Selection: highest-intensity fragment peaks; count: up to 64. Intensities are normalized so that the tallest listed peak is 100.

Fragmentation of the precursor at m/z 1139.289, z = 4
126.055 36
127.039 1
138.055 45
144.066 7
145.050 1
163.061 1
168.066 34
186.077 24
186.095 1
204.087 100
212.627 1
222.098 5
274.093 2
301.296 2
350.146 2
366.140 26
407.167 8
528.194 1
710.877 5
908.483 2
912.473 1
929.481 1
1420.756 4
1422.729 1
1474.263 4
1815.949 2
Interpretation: none found
Neutral mass: 4553.127 Da

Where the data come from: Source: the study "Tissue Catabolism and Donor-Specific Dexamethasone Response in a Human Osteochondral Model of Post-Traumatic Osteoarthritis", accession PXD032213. The sample was obtained from Homo sapiens. Sample conditions: material: articular cartilage; clinical group: normal (Collins grade 0-1); treatment: no treatment; time: 21 days culture; medium: low-glucose phenol red-free DMEM. The protein sample was treated with trypsin for digestion. The mass spectrometer used was Q Exactive HF-X, with HCD as the fragmentation method.